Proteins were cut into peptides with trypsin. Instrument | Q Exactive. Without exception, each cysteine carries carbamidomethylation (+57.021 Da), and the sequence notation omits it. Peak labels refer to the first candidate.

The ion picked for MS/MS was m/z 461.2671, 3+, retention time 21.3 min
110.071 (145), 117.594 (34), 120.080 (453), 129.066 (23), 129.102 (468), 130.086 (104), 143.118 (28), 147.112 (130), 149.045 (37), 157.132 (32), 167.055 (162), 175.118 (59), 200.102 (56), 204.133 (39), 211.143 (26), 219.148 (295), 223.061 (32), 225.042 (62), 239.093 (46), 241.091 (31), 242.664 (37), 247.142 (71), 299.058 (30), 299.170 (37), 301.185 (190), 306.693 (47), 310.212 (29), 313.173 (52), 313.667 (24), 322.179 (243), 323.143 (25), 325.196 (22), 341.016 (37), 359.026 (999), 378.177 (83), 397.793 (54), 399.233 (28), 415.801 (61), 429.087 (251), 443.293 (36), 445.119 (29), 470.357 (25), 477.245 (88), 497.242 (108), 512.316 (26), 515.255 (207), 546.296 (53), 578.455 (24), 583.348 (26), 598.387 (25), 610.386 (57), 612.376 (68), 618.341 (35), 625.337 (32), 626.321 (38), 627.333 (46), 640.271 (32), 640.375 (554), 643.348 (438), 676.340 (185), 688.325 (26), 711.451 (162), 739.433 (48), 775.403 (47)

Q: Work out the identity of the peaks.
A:
y1	147.112
y5	546.296
y6	643.348
y6²⁺	322.179
b3	399.233
b4	512.316
b5	583.348
b6	640.375
b12²⁺	618.341
y1-H2O	129.102
y1-NH3	130.086
y6-H2O	625.337
y6-NH3	626.321
y6-H2O²⁺	313.173
y6-NH3²⁺	313.667
a6	612.376
internal PAR	325.196
internal PARGD	497.242

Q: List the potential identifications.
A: LRELAGVPARGDK
Match confidence: 99%
Further peaks fit a co-eluting peptide: FVAQVCAK (2+), giving b2 247.142, y3 378.177, y4 477.245, y6 676.340, y7 775.403